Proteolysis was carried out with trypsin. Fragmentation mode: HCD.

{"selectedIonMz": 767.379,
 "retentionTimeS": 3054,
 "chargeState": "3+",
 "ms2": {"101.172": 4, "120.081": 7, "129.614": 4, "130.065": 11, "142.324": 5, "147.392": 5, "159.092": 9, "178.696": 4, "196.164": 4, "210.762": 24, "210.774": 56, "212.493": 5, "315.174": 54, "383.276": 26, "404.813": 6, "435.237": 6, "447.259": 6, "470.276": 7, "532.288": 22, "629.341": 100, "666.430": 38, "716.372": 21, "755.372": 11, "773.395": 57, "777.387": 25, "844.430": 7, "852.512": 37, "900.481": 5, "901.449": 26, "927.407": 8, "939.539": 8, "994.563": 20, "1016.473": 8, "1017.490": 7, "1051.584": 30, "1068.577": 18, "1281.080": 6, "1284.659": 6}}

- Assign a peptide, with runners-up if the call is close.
  1. RLLPSVWSESEDGAGSPPPYR | 0.90

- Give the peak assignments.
  Imm-W 159.092, y5²⁺ 315.174, b3 383.276, y3 435.237, b8²⁺ 470.276, y4 532.288, y5 629.341, b6 666.430, y6 716.372, y7 773.395, y8 844.430, b7 852.512, y9 901.449, b8 939.539, y10 1016.473, b9 1068.577, b11 1284.659

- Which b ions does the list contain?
  b3, b6, b7, b8, b9 and b11.

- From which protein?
  Methyl-CpG-binding domain protein 1 (MBD1, Q9UIS9), residues 384 to 404.

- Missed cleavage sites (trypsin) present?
  Yes, 1; the enzyme did not cut after R1.